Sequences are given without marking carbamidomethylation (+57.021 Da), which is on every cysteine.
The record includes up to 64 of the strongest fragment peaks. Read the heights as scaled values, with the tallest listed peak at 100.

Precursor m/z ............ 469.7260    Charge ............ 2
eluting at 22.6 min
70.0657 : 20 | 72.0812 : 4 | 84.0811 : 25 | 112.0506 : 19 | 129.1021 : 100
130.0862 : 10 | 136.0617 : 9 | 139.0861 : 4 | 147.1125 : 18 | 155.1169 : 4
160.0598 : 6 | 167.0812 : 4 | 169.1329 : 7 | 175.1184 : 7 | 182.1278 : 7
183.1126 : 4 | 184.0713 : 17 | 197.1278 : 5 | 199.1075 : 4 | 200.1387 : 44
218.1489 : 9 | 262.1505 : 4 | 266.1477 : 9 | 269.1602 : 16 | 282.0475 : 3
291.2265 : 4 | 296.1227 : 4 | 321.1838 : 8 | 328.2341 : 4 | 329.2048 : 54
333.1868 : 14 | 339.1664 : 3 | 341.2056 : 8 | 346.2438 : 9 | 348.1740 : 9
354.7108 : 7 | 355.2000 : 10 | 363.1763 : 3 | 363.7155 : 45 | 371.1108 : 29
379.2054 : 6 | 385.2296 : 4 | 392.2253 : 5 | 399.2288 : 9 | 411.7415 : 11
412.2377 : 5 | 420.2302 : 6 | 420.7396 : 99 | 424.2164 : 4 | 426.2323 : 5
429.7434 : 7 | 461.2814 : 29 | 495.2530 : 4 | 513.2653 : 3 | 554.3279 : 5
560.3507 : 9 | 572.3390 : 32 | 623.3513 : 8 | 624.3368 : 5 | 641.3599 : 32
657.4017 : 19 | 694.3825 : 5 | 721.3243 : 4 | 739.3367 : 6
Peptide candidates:
1. GGS[+79.9663]PVKASR (99%)
Molecular formula: C35H64N13O15P | Theoretical neutral mass: 937.4382 Da | Cleavages seen: 6 of 8 | Source protein: Myelin associated oligodendrocyte basic protein (MOBP, A0A5F7ZX26) | Neutral mass: 937.437 Da | Order taken from the database: G1-S3
Ions assigned: 420.7396 -> parent-H3PO4++, 329.2048 -> y6++, 363.7155 -> y7-H3PO4++, 461.2814 -> y4, 84.0811 -> imm K-NH3, 70.0657 -> imm P, 657.4017 -> y6, 184.0713 -> b3-H3PO4, 333.1868 -> y3, 560.3507 -> y5, 175.1184 -> y1, 392.2253 -> y8-H3PO4++, 262.1505 -> y2, 72.0812 -> imm V, 282.0475 -> b3

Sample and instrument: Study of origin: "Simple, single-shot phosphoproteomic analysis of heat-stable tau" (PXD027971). The study's record names Macaca mulatta and Rattus norvegicus. Experimental condition: material: dorsolateral prefrontal cortex; time: 28.6 years of age; age group: aged; extract: heat-stable fraction, TiO2 phosphopeptide enrichment. The digesting enzyme was trypsin. Recorded on Q Exactive.